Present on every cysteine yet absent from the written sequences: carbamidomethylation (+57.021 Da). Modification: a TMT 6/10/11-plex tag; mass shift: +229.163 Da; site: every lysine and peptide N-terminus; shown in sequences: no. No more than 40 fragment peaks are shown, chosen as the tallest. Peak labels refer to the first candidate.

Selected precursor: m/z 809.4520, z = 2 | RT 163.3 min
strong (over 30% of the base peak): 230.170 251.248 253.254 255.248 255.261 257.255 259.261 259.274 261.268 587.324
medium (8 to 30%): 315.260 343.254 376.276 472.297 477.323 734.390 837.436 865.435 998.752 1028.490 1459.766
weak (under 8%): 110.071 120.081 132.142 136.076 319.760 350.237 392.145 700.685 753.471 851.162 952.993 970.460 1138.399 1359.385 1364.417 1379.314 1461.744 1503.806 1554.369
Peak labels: y1 376.276 | y2 477.323 | y4 753.471 | b1 343.254 | b2 472.297 | b3 587.324 | b4 734.390 | b5 865.435 | b6 1028.490 | a1 315.260 | a5 837.436 | internal-EDF 392.145 | imm F 120.081 | imm Y 136.076 | cleaved tag 230.170
Sequences that fit:
* IEDFMYLTK - 0.99
Modifications: only the fixed ones | Elemental formula: C70[13C]8H122N12[15N]2O20S | Precursor mass error: +0.3 ppm | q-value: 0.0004 | Taxon: Mytilus galloprovincialis | Neutral mass: 1616.889 Da

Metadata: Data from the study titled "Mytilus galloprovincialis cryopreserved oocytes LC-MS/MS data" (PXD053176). The sample under study is from Mytilus galloprovincialis. Sample details: material: oocytes; multiplexed conditions: seawater control, DMSO 1.5 M, ethylene glycol 1.5 M, each cryoprotectant with flash freezing or monitored slow freezing; fraction: 6. Proteolytic enzyme: trypsin. Which instrument? LTQ Orbitrap Elite.